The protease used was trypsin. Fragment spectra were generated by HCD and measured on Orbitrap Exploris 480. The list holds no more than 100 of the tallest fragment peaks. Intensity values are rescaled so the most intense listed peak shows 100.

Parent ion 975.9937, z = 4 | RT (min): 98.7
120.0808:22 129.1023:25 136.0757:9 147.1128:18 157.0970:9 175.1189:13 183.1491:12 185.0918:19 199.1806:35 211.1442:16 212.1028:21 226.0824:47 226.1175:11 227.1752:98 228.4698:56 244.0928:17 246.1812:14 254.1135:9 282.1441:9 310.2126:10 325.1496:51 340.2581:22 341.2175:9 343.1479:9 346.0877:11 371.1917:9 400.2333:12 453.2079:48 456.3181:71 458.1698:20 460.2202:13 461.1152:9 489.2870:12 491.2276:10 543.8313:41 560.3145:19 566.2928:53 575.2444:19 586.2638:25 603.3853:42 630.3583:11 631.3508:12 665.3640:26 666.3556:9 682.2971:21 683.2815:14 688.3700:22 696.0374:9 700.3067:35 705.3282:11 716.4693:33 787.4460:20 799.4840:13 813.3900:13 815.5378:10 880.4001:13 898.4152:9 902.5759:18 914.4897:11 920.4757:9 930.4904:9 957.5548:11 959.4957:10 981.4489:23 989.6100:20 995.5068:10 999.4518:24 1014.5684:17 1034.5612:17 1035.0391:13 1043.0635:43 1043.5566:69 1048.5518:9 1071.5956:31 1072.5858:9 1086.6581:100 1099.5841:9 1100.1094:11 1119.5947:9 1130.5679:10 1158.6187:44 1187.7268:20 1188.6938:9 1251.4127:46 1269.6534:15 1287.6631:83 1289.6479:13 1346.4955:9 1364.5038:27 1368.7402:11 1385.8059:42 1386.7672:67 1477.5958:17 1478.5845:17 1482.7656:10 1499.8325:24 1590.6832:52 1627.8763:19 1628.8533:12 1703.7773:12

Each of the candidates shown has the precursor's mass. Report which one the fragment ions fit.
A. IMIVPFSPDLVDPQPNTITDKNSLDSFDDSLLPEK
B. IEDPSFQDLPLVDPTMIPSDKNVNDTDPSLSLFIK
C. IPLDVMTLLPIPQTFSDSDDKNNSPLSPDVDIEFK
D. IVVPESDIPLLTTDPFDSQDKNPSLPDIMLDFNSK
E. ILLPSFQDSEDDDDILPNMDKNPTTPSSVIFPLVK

E fits best.

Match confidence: very high
Annotated peaks:
immonium F: 120.0808
y1-H2O: 129.1023
y1: 147.1128
a2: 199.1806
b2: 227.1752
y2: 246.1812
internal-PLV: 310.2126
b3: 340.2581
internal-DDD: 346.0877
internal-PSSV: 371.1917
y4: 456.3181
internal-PNMD: 458.1698
internal-PSFQ: 460.2202
internal-DDDD: 461.1152
y10++: 543.8313
internal-PSFQD: 575.2444
internal-PNMDK: 586.2638
y5: 603.3853
internal-PNMDKN: 700.3067
y6: 716.4693
b7: 799.4840
y7: 815.5378
y8: 902.5759
b8: 914.4897
y9: 989.6100
y19-NH3++: 1034.5612
y19++: 1043.0635
y19++ isotope: 1043.5566
y10: 1086.6581
y20++: 1099.5841
b10: 1130.5679
y13: 1385.8059
y14: 1499.8325
b14: 1590.6832
b15: 1703.7773